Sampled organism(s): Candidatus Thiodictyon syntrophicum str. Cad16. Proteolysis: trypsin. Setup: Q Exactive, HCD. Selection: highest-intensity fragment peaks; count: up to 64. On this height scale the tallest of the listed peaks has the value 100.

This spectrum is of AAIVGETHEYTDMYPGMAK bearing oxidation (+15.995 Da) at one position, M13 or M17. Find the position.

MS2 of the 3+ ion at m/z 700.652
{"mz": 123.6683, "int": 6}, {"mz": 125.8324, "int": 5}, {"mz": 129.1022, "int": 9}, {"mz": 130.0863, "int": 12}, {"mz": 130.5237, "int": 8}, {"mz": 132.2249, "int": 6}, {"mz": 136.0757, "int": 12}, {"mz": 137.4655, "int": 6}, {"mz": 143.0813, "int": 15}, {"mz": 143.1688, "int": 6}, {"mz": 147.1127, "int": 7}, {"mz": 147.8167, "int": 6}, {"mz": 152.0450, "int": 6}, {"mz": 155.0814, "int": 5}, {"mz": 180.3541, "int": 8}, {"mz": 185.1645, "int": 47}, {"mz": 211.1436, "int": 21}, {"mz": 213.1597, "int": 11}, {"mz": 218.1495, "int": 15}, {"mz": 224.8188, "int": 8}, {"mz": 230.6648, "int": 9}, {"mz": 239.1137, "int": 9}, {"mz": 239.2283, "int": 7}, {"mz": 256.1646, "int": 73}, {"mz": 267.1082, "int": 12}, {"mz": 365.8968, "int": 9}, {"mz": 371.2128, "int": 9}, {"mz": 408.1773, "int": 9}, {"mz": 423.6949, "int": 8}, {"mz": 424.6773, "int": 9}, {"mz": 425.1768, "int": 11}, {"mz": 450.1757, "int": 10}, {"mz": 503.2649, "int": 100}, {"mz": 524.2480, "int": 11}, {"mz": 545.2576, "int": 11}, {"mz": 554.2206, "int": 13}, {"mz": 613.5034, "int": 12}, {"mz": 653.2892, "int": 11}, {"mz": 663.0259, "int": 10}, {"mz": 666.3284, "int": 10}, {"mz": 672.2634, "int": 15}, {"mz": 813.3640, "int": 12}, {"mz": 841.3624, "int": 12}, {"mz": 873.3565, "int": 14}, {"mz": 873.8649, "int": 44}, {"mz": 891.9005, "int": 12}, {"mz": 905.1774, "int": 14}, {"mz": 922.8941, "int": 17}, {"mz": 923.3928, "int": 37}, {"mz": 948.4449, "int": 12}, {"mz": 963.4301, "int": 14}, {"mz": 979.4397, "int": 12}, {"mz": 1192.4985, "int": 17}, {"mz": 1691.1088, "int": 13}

The modification lies on M13, hence AAIVGETHEYTDM[+15.9949]YPGMAK. Localization to M13 is in line with y5 at 503.2649 and y6 at 666.3284; localization to M17 is not.

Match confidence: near certain, 99%
Interpreted peaks: y5 503.26, b3 256.16, y16 2+ isotope 923.39, y10 1192.50, y16 2+ 922.89, y2 218.15, b2 143.08, y15 2+ 873.36, y15-CH4SO 2+ 841.36, y7 813.36, y17 2+ 979.44, imm Y 136.08, y1-NH3 130.09, int. GETH 425.18, y17 3+ 653.29, y6 666.33, y1-H2O 129.10, y1 147.11